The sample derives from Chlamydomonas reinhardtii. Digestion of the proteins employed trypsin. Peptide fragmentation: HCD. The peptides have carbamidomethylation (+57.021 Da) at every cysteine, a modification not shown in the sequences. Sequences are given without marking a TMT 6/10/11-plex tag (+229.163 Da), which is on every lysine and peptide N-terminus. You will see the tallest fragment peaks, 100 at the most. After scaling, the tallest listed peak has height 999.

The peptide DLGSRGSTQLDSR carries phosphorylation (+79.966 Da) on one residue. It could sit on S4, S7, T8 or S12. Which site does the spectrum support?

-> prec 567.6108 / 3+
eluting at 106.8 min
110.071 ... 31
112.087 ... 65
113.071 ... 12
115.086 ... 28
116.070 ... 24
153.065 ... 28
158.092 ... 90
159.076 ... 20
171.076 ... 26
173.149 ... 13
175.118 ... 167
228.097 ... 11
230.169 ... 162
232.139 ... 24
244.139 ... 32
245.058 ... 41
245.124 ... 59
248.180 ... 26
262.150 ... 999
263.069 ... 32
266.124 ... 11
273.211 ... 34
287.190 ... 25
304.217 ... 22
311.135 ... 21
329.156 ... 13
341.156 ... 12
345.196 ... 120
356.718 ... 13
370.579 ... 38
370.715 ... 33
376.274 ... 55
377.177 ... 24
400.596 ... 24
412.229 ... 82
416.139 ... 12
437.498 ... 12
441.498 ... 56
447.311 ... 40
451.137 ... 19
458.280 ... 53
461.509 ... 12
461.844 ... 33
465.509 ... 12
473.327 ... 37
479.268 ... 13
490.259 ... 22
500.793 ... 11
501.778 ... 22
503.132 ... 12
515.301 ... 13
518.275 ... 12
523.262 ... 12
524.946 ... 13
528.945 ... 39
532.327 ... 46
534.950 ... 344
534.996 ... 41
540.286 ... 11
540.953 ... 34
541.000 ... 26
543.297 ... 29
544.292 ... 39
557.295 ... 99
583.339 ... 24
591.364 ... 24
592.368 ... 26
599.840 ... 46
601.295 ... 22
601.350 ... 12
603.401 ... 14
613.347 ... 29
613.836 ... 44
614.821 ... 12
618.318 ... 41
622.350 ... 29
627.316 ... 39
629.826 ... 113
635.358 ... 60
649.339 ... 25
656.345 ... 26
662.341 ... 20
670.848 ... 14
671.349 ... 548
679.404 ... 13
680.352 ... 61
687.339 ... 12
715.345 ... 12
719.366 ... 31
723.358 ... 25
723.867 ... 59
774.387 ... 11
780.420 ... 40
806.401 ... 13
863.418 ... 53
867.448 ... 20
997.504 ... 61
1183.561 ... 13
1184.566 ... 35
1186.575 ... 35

The site turns out to be S4: DLGS[Phospho]RGSTQLDSR. The evidence from y7 at 806.401 and y8 at 863.418 fits S4 and not S7. For y6 at 719.366, y7 at 806.401 and y8 at 863.418, S4 gives a match and placement on T8 gives none. Supporting ion data: y2 at 262.150, y5 at 618.318 and y8 at 863.418. Fit: S4, not S12.

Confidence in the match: 99%
Ions assigned:
262.15 y2
671.35 b11-H3PO4^2
534.95 parent-H3PO4^3
175.12 y1
230.17 tag ion
345.20 b1
629.83 y12-H3PO4^2
557.30 b9-H3PO4^2
158.09 y1-NH3
112.09 imm(R-NH3)
245.12 y2-NH3
863.42 y8
458.28 b2
613.84 b10-H3PO4^2
618.32 y5
370.72 b5-H3PO4^2
244.14 y2-H2O
719.37 y6
377.18 y3
601.30 y5-NH3
490.26 y4
515.30 b3
806.40 y7